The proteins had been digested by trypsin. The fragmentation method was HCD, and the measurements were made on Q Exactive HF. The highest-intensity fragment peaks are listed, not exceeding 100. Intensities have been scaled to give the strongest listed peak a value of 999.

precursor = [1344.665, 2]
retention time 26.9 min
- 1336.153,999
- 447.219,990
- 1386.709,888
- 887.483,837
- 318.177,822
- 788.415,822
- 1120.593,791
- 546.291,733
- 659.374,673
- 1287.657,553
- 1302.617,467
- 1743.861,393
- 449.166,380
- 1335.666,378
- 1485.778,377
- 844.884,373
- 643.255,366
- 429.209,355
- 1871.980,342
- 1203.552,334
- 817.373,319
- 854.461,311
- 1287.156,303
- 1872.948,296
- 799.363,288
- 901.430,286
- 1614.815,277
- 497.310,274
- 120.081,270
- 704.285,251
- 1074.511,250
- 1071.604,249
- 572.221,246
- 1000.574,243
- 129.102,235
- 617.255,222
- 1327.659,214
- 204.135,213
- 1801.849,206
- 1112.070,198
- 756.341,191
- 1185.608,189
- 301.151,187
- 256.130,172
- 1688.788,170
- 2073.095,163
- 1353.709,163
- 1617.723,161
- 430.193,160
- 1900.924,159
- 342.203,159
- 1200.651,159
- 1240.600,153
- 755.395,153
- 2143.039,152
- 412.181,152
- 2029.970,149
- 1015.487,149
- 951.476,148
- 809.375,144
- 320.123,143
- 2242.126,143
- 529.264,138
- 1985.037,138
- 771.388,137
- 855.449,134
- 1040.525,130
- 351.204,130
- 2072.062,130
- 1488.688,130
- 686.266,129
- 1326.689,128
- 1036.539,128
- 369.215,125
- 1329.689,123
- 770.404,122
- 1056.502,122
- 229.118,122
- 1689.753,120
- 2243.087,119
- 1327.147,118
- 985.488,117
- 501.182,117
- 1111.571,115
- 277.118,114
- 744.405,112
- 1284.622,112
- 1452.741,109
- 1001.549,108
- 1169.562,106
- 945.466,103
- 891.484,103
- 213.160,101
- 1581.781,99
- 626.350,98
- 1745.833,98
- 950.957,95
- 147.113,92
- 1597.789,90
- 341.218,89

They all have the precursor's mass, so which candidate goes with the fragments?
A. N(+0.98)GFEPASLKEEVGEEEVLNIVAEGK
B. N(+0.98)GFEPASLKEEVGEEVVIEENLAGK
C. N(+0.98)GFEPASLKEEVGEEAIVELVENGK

Candidate C.

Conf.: very high, 98%
Identified fragments:
- 120.081: imm(F)
- 129.102: y1-H2O
- 147.113: y1
- 204.135: y2
- 213.160: int IV
- 229.118: int EV
- 256.130: int PAS
- 277.118: int FE
- 301.151: y3-NH3
- 318.177: y3
- 320.123: b3
- 342.203: int IVE
- 369.215: int PASL
- 429.209: y4-H2O
- 430.193: y4-NH3
- 447.219: y4
- 449.166: b4
- 497.310: int PASLK
- 529.264: y5-NH3
- 546.291: y5
- 617.255: b6
- 626.350: int PASLKE
- 659.374: y6
- 704.285: b7
- 770.404: y7-H2O
- 771.388: y7-NH3
- 788.415: y7
- 799.363: b8-H2O
- 809.375: b15^2
- 817.373: b8
- 844.884: b16^2
- 887.483: y8
- 901.430: b17^2
- 945.466: b9
- 950.957: b18^2
- 1000.574: y9
- 1015.487: b19^2
- 1036.539: y19^2
- 1056.502: b10-H2O
- 1071.604: y10
- 1074.511: b10
- 1111.571: y21-H2O^2
- 1112.070: y21-NH3^2
- 1120.593: y21^2
- 1200.651: y11
- 1203.552: b11
- 1284.622: b12-H2O
- 1287.156: y24^2
- 1287.657: y24^2+i
- 1302.617: b12
- 1329.689: y12
- 1335.666: parent-H2O^2
- 1336.153: parent-NH3^2
- 1386.709: y13
- 1485.778: y14
- 1488.688: b14
- 1597.789: y15-NH3
- 1614.815: y15
- 1617.723: b15
- 1688.788: b16
- 1743.861: y16
- 1801.849: b17
- 1871.980: y17
- 1900.924: b18
- 1985.037: y18
- 2029.970: b19
- 2072.062: y19
- 2143.039: b20
- 2242.126: b21